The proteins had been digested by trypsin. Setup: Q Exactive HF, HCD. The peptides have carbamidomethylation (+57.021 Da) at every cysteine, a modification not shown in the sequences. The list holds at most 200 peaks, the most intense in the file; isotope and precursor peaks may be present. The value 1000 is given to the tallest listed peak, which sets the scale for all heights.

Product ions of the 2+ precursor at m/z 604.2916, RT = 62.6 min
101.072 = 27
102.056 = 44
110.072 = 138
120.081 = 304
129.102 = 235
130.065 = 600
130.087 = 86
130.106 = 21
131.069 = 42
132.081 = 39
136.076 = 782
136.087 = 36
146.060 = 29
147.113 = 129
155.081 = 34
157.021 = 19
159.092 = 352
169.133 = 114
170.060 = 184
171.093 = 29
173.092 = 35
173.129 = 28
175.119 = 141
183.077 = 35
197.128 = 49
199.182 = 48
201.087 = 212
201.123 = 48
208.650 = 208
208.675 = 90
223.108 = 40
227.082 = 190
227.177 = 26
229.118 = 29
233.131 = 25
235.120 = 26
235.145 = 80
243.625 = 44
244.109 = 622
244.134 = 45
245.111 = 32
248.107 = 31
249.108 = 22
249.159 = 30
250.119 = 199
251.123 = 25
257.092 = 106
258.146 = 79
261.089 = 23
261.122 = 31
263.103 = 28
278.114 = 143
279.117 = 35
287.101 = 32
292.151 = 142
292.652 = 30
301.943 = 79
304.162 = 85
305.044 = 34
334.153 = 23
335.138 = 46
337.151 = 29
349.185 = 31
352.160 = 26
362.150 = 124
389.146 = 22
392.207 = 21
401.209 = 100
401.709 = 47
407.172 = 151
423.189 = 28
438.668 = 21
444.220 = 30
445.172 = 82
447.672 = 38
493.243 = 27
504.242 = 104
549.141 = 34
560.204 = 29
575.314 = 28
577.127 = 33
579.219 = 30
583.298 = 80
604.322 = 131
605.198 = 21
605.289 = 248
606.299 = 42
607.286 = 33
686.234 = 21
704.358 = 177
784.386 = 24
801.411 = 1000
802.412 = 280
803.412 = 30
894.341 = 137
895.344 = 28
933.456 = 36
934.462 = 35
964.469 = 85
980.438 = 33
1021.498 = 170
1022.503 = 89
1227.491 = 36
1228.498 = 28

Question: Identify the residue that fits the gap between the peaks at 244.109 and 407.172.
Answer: Taking the difference yields 163.063, in agreement with tyrosine (Y), residue mass 163.063.

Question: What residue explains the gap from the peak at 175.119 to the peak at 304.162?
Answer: The gap equals 129.043 and corresponds to glutamate (E), which has a residue mass of 129.043.

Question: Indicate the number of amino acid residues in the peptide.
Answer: Its length is 10 residues.

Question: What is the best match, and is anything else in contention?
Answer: WGYPVTAEER (99%)

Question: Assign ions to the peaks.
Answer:
| m/z | ion |
|---|---|
| 102.056 | Imm-E |
| 136.076 | Imm-Y |
| 155.081 | TA-H2O internal |
| 159.092 | Imm-W |
| 169.133 | PV-CO internal |
| 173.092 | TA internal |
| 173.129 | VT-CO internal |
| 175.119 | y1 |
| 183.077 | AE-H2O internal |
| 197.128 | PV internal |
| 201.087 | AE internal |
| 201.123 | VT internal |
| 233.131 | YP-CO internal |
| 244.109 | b2 |
| 245.111 | b2 isotope |
| 261.122 | YP internal |
| 304.162 | y2 |
| 392.207 | y7-H2O²⁺ |
| 401.209 | y7²⁺ |
| 401.709 | y7²⁺ isotope |
| 407.172 | b3 |
| 504.242 | y4 |
| 704.358 | y6 |
| 784.386 | y7-NH3 |
| 801.411 | y7 |
| 802.412 | y7 isotope |
| 803.412 | y7 2nd isotope |
| 964.469 | y8 |
| 1021.498 | y9 |
| 1022.503 | y9 isotope |

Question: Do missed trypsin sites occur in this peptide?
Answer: Zero missed sites.